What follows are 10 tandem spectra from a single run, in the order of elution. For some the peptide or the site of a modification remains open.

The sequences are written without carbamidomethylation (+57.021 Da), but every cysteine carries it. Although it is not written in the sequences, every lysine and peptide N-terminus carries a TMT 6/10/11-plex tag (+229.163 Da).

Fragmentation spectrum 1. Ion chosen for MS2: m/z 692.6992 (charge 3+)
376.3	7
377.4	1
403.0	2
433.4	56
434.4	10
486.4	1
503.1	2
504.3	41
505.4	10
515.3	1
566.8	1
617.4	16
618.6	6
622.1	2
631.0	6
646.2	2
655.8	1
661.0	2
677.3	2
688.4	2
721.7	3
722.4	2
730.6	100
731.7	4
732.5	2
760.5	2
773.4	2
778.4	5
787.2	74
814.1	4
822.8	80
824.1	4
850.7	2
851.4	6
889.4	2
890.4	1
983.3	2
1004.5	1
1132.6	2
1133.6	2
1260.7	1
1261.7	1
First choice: GVEMNQ(deam)DQQQAIAGK (80%); GVEMN(deam)QDQQQAIAGK (20%)
Positional isomers that this scan does not fully resolve.
Neutral mass: 2075.076 Da
Fragment annotation under the best match:
y1 376.3
y2 433.4
y3 504.3
y4 617.4
y5 688.4
b3 515.3
b6 889.4
b7 1004.5
b8 1132.6
b9++ 631.0
b11++ 730.6
b12++ 787.2
b13++ 822.8
b14++ 851.4
y1 isotope 377.4
y2 isotope 434.4
y3 isotope 505.4
y4 isotope 618.6
b6 isotope 890.4
b8 isotope 1133.6

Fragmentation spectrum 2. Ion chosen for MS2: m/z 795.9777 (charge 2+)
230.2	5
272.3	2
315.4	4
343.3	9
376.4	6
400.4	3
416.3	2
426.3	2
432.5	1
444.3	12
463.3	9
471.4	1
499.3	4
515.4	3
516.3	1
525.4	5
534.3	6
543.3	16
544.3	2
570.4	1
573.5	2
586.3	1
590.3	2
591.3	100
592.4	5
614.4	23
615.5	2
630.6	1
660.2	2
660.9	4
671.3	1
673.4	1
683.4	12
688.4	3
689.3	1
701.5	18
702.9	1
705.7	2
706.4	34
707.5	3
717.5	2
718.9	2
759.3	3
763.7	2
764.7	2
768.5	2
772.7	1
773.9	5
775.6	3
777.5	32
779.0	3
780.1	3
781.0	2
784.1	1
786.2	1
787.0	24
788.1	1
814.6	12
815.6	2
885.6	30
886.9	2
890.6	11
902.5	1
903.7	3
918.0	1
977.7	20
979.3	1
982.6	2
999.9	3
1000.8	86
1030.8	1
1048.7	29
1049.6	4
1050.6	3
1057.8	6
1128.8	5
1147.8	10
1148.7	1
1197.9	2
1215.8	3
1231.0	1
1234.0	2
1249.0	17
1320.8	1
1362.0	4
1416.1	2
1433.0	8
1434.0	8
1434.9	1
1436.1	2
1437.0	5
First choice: LTVASLAN(deam)GASK (99%)
Chemical formula: C64[13C]8H125N15[15N]2O22
Error: +0.9 ppm
Intensity explained: 82%
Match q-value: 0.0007
Neutral mass: 1589.941 Da
Fragment annotation:
y1 376.4
y2 463.3
y3 534.3
y4 591.3
y5 706.4
y6 777.5
y7 890.6
y8 977.7
y9 1048.7
y10 1147.8
y11 1249.0
b1 343.3
b2 444.3
b3 543.3
b4 614.4
b5 701.5
b6 814.6
b7 885.6
b8 1000.8
b9 1057.8
b10 1128.8
b11 1215.8
y4-H2O 573.5
y5-H2O 688.4
b3-H2O 525.4
b5-H2O 683.4
a1 315.4
a3 515.4
precursor-H2O++ 787.0
b3 isotope 544.3
y4 isotope 592.4
b4 isotope 615.5
y5-H2O isotope 689.3
y5 isotope 707.5
b6 isotope 815.6
y9 isotope 1049.6
y10 isotope 1148.7

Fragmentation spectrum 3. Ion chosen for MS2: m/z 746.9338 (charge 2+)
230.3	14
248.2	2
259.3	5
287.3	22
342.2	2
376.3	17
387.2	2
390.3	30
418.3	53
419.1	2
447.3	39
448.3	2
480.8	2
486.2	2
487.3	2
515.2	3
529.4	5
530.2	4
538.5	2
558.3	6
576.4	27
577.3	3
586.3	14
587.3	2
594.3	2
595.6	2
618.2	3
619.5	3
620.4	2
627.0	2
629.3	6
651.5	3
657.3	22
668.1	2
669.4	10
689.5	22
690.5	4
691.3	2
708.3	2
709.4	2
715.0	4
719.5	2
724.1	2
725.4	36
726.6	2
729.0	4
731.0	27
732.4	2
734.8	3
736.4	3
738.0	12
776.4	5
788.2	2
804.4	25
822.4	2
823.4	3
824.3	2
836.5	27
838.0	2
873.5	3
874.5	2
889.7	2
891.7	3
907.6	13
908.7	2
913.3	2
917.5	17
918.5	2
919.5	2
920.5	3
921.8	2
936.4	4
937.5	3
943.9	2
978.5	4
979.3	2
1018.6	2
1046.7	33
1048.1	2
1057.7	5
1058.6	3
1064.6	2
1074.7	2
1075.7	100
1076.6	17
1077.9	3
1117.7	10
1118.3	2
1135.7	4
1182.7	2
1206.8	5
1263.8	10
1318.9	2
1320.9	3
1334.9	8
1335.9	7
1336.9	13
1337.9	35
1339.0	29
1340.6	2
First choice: GMPAAFIEAK (99%)
Chemical formula: C63[13C]8H115N13[15N]2O17S
Error: +0.4 ppm
Intensity explained: 61%
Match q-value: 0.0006
Neutral mass: 1491.853 Da
Fragment annotation:
y1 376.3
y2 447.3
y3 576.4
y4 689.5
y5 836.5
y6 907.6
y8 1075.7
y9 1206.8
b1 287.3
b2 418.3
b3 515.2
b4 586.3
b5 657.3
b6 804.4
b7 917.5
b8 1046.7
b9 1117.7
y8-H2O 1057.7
a1 259.3
a2 390.3
a3 487.3
a8 1018.6
precursor-H2O++ 738.0
y2 isotope 448.3
y3 isotope 577.3
b4 isotope 587.3
y4 isotope 690.5
y6 isotope 908.7
b7 isotope 918.5
y8 isotope 1076.6

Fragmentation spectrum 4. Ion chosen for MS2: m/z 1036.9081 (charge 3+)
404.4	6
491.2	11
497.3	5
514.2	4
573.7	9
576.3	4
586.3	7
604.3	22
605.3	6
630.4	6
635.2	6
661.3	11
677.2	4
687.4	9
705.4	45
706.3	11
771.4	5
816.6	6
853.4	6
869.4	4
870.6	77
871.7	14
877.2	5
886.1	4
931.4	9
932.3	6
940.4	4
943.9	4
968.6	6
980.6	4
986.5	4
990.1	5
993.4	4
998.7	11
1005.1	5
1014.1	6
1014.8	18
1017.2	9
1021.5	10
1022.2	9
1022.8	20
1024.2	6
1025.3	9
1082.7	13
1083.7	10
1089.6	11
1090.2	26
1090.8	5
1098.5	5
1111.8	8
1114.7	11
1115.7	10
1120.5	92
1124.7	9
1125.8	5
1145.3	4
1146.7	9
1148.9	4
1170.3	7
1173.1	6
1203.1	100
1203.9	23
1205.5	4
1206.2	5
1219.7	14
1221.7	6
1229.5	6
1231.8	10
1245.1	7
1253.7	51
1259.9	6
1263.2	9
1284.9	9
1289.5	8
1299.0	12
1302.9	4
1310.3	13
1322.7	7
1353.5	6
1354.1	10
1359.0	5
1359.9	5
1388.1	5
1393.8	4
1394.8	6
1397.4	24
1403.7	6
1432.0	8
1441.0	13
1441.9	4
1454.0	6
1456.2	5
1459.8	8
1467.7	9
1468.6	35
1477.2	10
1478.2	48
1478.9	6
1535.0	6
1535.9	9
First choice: SSSLTPQ(deam)SGAIVGGLLATRPDVVSAPIER (90%)
Chemical formula: C132[13C]4H231N36[15N]O45
Error: -0.1 ppm
Intensity explained: 44%
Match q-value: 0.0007
Neutral mass: 3107.702 Da
Fragment annotation:
y4 514.2
y7 771.4
y8 870.6
y10 1082.7
y22++ 1089.6
y24++ 1203.1
b2 404.4
b3 491.2
b4 604.3
b5 705.4
b10 1146.7
b19++ 1014.1
b21++ 1120.5
b24++ 1263.2
b28++ 1467.7
y12-NH3 1322.7
b5-H2O 687.4
a4 576.3
y25++ or b24-H2O++ 1253.7
b4 isotope 605.3
b5 isotope 706.3
y8 isotope 871.7
y10 isotope 1083.7

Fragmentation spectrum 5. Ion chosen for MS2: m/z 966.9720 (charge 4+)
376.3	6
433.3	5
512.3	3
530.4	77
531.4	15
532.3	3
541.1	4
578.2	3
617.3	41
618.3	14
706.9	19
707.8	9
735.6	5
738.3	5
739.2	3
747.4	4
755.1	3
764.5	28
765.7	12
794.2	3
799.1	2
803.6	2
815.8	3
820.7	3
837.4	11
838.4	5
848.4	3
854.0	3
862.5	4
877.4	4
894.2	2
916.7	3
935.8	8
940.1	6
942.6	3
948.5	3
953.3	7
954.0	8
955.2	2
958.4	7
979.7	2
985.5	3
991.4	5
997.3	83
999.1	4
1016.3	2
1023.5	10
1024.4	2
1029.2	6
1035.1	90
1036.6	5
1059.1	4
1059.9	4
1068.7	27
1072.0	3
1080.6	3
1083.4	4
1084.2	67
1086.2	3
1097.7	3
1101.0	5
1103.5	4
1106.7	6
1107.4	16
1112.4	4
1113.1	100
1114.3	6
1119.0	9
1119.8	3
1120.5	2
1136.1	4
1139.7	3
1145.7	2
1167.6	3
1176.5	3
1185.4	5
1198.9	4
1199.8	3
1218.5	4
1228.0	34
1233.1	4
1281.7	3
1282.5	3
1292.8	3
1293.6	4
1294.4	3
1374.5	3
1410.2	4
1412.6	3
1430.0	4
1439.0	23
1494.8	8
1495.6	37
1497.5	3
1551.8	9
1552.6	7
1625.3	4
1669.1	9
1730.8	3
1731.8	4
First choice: GCMCVGEGSNMGCTPEAIEVLQHAGLLFSPGK (99%)
Chemical formula: C158[13C]8H268N42[15N]2O51S5
Error: +1.2 ppm
Intensity explained: 26%
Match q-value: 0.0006
Neutral mass: 3863.859 Da
Fragment annotation:
y1 376.3
y2 433.3
y3 530.4
y4 617.3
y5 764.5
y19++ 1119.0
y22++ 1292.8
b4 738.3
b5 837.4
b7 1023.5
b8 1080.6
b9 1167.6
b10 1281.7
b11 1412.6
b14 1730.8
b26++ 1494.8
y5-NH3 747.4
y3 isotope 531.4
y4 isotope 618.3
b4 isotope 739.2
y5 isotope 765.7
b5 isotope 838.4
b7 isotope 1024.4

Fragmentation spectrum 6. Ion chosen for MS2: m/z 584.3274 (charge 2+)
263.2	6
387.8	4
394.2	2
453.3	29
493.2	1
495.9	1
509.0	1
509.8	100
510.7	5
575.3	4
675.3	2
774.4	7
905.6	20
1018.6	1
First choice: FVAQVMIM (99%)
Chemical formula: C51[13C]4H91N10[15N]O12S2
Error: +0.7 ppm
Intensity explained: 22%
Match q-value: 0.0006
Neutral mass: 1166.640 Da
Fragment annotation:
y2 263.2
y3 394.2
b5 774.4
b6 905.6
b7 1018.6
precursor-H2O++ 575.3

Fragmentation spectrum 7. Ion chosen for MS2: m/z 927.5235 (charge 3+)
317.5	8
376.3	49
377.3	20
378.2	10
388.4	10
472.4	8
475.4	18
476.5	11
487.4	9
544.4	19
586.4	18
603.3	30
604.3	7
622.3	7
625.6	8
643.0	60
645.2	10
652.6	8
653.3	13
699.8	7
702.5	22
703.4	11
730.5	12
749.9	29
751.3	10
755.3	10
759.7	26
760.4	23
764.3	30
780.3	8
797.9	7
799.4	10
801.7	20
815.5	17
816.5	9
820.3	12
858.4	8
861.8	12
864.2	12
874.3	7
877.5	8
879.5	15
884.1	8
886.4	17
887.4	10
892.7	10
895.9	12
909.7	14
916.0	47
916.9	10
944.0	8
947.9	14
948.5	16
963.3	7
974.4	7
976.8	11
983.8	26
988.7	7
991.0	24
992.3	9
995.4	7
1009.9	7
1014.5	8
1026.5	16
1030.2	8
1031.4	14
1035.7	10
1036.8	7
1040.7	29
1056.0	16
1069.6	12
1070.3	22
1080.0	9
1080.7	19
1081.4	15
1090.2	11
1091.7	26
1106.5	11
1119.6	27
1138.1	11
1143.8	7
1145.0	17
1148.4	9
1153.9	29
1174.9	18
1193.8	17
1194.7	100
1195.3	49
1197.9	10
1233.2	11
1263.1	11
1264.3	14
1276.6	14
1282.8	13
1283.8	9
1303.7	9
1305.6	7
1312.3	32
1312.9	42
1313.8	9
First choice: SVQVSAGPVLDVDFTQALVQVK with a sodium ion in place of a proton (+21.982 Da); the site is not settled (90%)
Neutral mass: 2779.549 Da
Fragment annotation:
y1 376.3
y2 475.4
y3 603.3
y4 702.5
y5 815.5
y7 1014.5
y11++ 749.9
y13++ 864.2
y18++ 1069.6
b3 544.4
b5 730.5
b7 858.4
b11 1282.8
b15++ 884.1
b16++ 947.9
b17++ 983.8
b20++ 1153.9
y3-NH3 586.4
a2 388.4
y3 isotope 604.3
y4 isotope 703.4
y5 isotope 816.5
b11 isotope 1283.8

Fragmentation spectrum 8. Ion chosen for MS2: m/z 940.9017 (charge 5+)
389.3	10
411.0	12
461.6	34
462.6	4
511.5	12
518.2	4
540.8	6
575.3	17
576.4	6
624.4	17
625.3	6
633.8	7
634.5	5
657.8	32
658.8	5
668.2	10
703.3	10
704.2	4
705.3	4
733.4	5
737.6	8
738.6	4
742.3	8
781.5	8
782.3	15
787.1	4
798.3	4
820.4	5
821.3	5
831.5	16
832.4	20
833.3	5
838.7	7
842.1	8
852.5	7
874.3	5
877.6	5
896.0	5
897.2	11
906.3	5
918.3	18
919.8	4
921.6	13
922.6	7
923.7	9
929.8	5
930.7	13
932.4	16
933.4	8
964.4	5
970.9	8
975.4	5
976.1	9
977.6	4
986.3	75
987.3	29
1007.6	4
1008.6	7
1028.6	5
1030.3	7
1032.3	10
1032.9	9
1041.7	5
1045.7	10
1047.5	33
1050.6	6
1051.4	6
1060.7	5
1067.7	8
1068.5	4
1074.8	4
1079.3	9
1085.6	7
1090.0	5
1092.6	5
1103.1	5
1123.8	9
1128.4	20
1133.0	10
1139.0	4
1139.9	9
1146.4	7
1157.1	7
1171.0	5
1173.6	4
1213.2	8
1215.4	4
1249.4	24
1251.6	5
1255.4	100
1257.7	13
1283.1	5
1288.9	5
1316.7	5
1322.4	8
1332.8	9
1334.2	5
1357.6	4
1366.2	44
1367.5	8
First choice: APILITTPMVQSMKPGSVIVDLASETGGN(deam)CQLTQQGETIR (60%); APILITTPMVQSMKPGSVIVDLASETGGNCQ(deam)LTQQGETIR (20%); APILITTPMVQ(deam)SMKPGSVIVDLASETGGNCQLTQQGETIR (5%)
Positional isomers that this scan does not fully resolve.
Neutral mass: 4699.472 Da
Fragment annotation under the best match:
y3 389.3
y4 518.2
y5 575.3
y6 703.3
y7 831.5
y8 932.4
y9 1045.7
y10 1173.6
y15++ 832.4
y16++ 897.2
y18++ 976.1
y20++ 1090.0
y26++ 1366.2
b3 511.5
b4 624.4
b5 737.6
b7-H2O 921.6
y21++ or y30-H2O+++ 1139.9
y5 isotope 576.4
b4 isotope 625.3
y6 isotope 704.2
b5 isotope 738.6
b7-H2O isotope 922.6
y8 isotope 933.4

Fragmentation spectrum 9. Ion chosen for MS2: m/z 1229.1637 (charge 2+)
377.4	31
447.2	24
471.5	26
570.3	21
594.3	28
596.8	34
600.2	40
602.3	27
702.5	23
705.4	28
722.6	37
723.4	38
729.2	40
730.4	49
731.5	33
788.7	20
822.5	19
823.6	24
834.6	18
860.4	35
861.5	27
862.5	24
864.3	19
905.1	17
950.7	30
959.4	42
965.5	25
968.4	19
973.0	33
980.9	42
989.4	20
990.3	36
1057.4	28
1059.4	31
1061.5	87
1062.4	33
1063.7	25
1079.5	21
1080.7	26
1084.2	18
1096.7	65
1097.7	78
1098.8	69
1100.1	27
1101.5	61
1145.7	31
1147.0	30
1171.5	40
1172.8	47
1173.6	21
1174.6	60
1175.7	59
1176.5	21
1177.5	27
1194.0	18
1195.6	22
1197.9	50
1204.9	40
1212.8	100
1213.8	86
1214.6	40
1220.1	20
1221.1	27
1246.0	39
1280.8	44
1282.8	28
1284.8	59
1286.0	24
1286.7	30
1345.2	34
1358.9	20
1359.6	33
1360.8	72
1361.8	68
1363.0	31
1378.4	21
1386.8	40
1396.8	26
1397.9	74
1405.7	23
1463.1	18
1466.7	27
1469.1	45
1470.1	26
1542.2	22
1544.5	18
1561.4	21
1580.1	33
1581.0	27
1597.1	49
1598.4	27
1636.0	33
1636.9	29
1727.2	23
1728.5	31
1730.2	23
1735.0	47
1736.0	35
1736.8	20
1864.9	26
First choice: QLEEMQALADQFVQFAK with an M+3 precursor (85%)
Chemical formula: C105[13C]8H178N24[15N]2O32S
Intensity explained: 15%
Neutral mass: 2456.313 Da (M+3 peak)
Fragment annotation:
y2 447.2
y3 594.3
y4 722.6
y6 968.4
y7 1096.7
y9 1282.8
y11 1466.7
b2 471.5
b3 600.2
b4 729.2
b5 860.4
b7 1059.4
b8 1172.8
b10 1358.9
y4-NH3 705.4
y6-H2O 950.7

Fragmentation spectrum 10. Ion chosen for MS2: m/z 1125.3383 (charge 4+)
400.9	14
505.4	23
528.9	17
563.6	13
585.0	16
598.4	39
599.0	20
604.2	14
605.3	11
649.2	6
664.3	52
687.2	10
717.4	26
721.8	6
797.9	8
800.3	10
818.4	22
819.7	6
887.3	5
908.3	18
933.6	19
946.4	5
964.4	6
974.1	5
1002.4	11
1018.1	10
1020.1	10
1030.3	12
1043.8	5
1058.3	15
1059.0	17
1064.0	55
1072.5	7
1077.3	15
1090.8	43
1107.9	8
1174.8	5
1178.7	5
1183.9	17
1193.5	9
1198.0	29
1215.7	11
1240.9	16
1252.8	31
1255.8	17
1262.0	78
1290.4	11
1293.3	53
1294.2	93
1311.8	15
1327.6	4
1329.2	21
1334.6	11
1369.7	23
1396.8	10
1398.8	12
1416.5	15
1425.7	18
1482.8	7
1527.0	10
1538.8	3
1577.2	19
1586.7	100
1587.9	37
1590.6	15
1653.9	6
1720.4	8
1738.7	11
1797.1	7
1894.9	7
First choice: TVQELAANSAIPIINALDDFAHPCQMLCDLQTIVEK with an M+1 precursor (70%); TVQELAANSAIPIIN(deam)ALDDFAHPCQMLCDLQTIVEK (10%); TVQELAAN(deam)SAIPIINALDDFAHPCQMLCDLQTIVEK (5%)
Neutral mass: 4497.324 Da (M+1 peak)
Fragment annotation under the best match:
y2 505.4
y3 604.2
y4 717.4
y5 818.4
y6 946.4
y8 1174.8
y9 1334.6
b4 687.2
b5 800.3
b8++ 528.9
b11 1327.6
b11++ 664.3
b5++ or y5-H2O++ 400.9

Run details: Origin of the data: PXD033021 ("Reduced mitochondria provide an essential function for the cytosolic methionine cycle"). The sample derives from Paratrimastix pyriformis. The protein sample was treated with trypsin for digestion. Data were collected with CID fragmentation on Orbitrap Fusion. Fragment tolerance: 0.5 m/z.